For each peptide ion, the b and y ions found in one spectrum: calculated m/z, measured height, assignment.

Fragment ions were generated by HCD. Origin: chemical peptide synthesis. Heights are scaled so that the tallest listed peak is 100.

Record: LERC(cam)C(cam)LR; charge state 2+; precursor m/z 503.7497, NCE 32
m/z=175.119, I=85.69 [y1]
m/z=243.134, I=24.21 [b2]
m/z=288.203, I=8.69 [y2]
m/z=382.686, I=100.00 [y5++]
m/z=399.235, I=10.93 [b3]
m/z=447.208, I=11.37 [y6++]
m/z=448.234, I=15.16 [y3]
m/z=608.264, I=51.56 [y4]
m/z=719.296, I=31.93 [b5]
m/z=832.380, I=41.16 [b6]

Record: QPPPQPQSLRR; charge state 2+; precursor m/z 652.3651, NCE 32
m/z=175.119, I=37.43 [y1]
m/z=226.119, I=7.33 [b2]
m/z=323.171, I=18.98 [b3]
m/z=378.727, I=3.20 [y6++]
m/z=491.283, I=4.41 [y8++]
m/z=539.809, I=100.00 [y9++]
m/z=588.336, I=21.55 [y10++]
m/z=756.448, I=9.20 [y6]
m/z=981.559, I=6.54 [y8]
m/z=1078.612, I=29.86 [y9]

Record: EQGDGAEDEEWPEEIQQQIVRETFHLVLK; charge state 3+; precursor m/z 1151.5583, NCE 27
m/z=147.113, I=4.24 [y1]
m/z=258.108, I=12.46 [b2]
m/z=260.197, I=5.65 [y2]
m/z=315.130, I=2.11 [b3]
m/z=359.265, I=4.60 [y3]
m/z=430.157, I=6.15 [b4]
m/z=472.349, I=3.41 [y4]
m/z=558.215, I=6.24 [b6]
m/z=571.838, I=3.19 [y9++]
m/z=609.408, I=4.11 [y5]
m/z=677.914, I=2.91 [y11++]
m/z=687.258, I=7.40 [b7]
m/z=741.943, I=3.16 [y12++]
m/z=870.002, I=10.77 [y14++]
m/z=926.544, I=5.65 [y15++]
m/z=991.065, I=7.10 [y16++]
m/z=1055.586, I=4.16 [y17++]
m/z=1104.113, I=100.00 [y18++]
m/z=1197.152, I=30.54 [y19++]
m/z=1246.449, I=5.95 [b11]
m/z=1261.674, I=11.57 [y20++]
m/z=1326.195, I=7.95 [y21++]
m/z=1383.708, I=11.16 [y22++]
m/z=1448.230, I=9.98 [y23++]
m/z=1483.748, I=3.28 [y24++]
m/z=1512.259, I=5.53 [y25++]
m/z=1598.283, I=5.55 [y27++]

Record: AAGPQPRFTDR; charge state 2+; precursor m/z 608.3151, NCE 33
m/z=143.081, I=7.82 [b2]
m/z=175.119, I=100.00 [y1]
m/z=200.103, I=4.40 [b3]
m/z=290.146, I=2.47 [y2]
m/z=297.156, I=2.51 [b4]
m/z=391.194, I=3.49 [y3]
m/z=396.212, I=5.93 [y6++]
m/z=425.214, I=4.39 [b5]
m/z=508.767, I=7.48 [y8++]
m/z=521.259, I=1.40 [b10++]
m/z=537.278, I=16.05 [y9++]
m/z=538.262, I=6.98 [y4]
m/z=572.797, I=5.11 [y10++]
m/z=678.368, I=2.77 [b7]
m/z=926.484, I=2.12 [b9]
m/z=1041.511, I=75.88 [b10]

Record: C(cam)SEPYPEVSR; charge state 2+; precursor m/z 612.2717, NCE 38
m/z=175.119, I=12.70 [y1]
m/z=248.070, I=17.69 [b2]
m/z=262.151, I=7.57 [y2]
m/z=294.161, I=9.68 [y5++]
m/z=361.219, I=13.33 [y3]
m/z=375.693, I=0.81 [y6++]
m/z=377.113, I=13.18 [b3]
m/z=474.165, I=0.92 [b4]
m/z=490.262, I=4.98 [y4]
m/z=587.315, I=55.81 [y5]
m/z=750.378, I=11.07 [y6]
m/z=847.431, I=100.00 [y7]
m/z=976.473, I=8.86 [y8]
m/z=1063.505, I=5.53 [y9]